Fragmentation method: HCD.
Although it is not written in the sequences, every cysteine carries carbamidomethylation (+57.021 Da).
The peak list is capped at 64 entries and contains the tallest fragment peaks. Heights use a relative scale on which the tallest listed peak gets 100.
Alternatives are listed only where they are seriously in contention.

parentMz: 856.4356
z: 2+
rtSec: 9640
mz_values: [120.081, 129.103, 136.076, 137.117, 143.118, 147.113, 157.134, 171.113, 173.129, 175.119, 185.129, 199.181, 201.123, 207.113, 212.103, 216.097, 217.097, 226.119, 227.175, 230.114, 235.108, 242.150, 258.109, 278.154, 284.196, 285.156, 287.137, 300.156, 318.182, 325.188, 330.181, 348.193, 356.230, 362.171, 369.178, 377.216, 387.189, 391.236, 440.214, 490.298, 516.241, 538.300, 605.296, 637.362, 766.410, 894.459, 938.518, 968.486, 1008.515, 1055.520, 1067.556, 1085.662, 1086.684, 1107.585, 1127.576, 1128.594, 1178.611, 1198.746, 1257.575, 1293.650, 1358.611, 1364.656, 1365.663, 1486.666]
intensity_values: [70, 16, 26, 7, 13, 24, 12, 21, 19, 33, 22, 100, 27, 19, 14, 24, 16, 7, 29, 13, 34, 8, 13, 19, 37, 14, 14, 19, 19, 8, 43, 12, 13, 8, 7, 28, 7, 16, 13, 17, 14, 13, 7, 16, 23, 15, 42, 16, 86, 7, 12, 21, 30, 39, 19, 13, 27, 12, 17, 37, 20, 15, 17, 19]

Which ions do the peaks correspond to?
175.119 y(1) +R
377.216 y(3) +TT
490.298 y(4) +L
637.362 y(5) +F
766.410 y(6) +E
894.459 y(7) +Q
1008.515 y(8) +N
1107.585 y(9) +V
1178.611 y(10) +A
1293.650 y(11) +D
1364.656 y(12) +A
235.108 b(2) +FS
348.193 b(3) +L
605.296 b(6) +ADA
217.097 b(2)-H2O
330.181 b(3)-H2O
516.241 b(5)-H2O
207.113 a(2)
258.109 internal-ADA
285.156 internal-AVN
300.156 internal-LAD
387.189 internal-SLAD
120.081 F immonium
1365.663 y(12) iso1

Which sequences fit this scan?
FSLADAVNQEFLTTR
Confidence: 0.99

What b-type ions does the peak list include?
b2, b3 and b6.

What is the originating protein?
Desmin (DES, P17661), residues 91 to 105.

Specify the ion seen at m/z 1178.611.
The ion at m/z 1178.611 is y(10), corresponding to the last 10 residues (AVNQEFLTTR), charge 1+.

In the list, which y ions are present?
y1, y3, y4, y5, y6, y7, y8, y9, y10, y11 and y12.